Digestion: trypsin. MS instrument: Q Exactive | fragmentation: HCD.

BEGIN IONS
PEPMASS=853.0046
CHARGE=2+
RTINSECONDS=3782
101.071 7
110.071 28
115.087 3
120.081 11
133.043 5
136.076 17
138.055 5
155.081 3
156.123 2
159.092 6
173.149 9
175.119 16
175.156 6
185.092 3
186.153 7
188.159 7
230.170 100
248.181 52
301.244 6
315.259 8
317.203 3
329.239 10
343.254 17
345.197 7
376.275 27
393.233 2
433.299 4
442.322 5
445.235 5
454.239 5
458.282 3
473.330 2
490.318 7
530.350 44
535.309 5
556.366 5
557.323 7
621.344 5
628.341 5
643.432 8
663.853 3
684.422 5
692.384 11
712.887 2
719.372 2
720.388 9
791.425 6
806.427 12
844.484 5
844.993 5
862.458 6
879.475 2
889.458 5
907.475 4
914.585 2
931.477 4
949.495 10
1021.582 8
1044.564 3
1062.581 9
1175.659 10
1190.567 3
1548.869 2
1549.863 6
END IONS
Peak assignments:
376.275  y_1 +K(+229.16)
433.299  y_2 +G
530.350  y_3 +P
643.432  y_4 +L
914.585  y_7 +ASL
329.239  b_1 +(+229.16)-V
557.323  b_4 +GGN
720.388  b_5 +Y
791.425  b_6 +A
862.458  b_7 +A
949.495  b_8 +S
1062.581  b_9 +L
1175.659  b_10 +L
931.477  b_8-H2O
1044.564  b_9-H2O
301.244  a_1
844.484  p-NH3^2
136.076  immonium Y
230.170  intact tag
844.993  p-NH3^2 iso1
Match: (+229.16)-VGGNYAASLLPGK(+229.16)
P(correct): 0.99
Intensity explained: 48% | Backbone bonds with an ion: 10 of 12 | Measured neutral mass: 1703.995 Da